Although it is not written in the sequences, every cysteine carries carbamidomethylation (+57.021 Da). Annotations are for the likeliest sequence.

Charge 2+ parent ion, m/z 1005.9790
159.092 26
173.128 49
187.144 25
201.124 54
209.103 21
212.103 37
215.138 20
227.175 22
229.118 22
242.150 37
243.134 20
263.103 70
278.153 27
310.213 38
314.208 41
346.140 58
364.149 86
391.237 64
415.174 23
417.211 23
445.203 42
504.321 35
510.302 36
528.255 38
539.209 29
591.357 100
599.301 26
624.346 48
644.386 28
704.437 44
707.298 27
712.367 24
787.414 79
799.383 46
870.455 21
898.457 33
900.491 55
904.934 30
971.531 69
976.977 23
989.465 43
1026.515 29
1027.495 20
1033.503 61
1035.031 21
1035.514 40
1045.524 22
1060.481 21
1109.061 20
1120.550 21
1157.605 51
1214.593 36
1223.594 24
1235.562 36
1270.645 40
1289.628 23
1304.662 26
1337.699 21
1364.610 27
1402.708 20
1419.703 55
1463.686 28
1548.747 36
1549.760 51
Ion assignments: 510.30: y4; 624.35: y5 +N; 787.41: y6 +Y; 900.49: y7 +L; 971.53: y8 +A; 1157.61: y9 +W; 1419.70: y11 +DF; 1548.75: y12 +E; 263.10: b2 +FD; 364.15: b3 +T; 242.15: y2-H2O; 243.13: y2-NH3; 346.14: b3-H2O; 445.20: b4-H2O; 415.17: internal YNH; 528.26: internal LYNH; 159.09: W immonium; 1549.76: y12 isotope
Rank 1: FDTVEDFWALYNHIQL 0.99
Modifications: none; Formula: C96H131N21O27; Mass error: -4.4 ppm; Explained intensity: 37%; Backbone bonds with an ion: 10 of 15; Precursor neutral mass: 2009.943 Da; Cleavage: one end was not made by the enzyme; Order taken from the database: F1-D2, D6-F7, H13-L16

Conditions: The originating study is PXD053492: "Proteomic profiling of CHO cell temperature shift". The sample is from Cricetulus griseus. Proteolysis: trypsin. Instrument used: Orbitrap Eclipse. Fragmentation used: HCD.